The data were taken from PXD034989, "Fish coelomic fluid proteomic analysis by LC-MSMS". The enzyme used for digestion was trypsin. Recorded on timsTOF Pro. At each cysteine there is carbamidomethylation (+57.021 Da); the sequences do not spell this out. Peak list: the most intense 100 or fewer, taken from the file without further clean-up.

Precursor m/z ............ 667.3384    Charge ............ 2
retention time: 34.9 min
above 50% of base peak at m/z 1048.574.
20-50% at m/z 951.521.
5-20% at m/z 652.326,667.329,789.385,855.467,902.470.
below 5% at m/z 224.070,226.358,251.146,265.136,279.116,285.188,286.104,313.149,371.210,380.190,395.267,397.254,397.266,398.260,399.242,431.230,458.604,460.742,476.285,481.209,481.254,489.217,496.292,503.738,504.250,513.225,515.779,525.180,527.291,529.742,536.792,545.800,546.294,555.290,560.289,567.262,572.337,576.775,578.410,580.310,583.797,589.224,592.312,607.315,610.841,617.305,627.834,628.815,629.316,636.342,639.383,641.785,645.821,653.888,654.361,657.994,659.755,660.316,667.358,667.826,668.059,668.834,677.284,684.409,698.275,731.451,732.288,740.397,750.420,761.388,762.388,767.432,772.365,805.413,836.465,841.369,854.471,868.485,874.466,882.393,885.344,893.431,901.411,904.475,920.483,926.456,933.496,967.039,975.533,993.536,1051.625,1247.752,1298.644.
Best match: [+42.0106]-DQPPSQLEHLK - 0.99
Mods: acetylation on the N-terminus
Calculated mass: 1332.6674 Da
Matched intensity: 56%
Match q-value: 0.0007
Measured neutral mass: 1332.662 Da
Order not fixed by the main ion series: D1-Q2, L7-E8, H9-K11
Annotation: y9 (1048.574); y8 (951.521); int(PPSQLE) (652.326); y7 (854.471); y5 (639.383); y10-NH3^2 (580.310); y3 (397.254); y6 (767.432); int(LEH) (380.190); int(PSQ) (313.149); b2 (286.104); y6-NH3 (750.420); y3+i (398.260); y9-H2O^2 (515.779); y7-H2O (836.465); b6-H2O (677.284)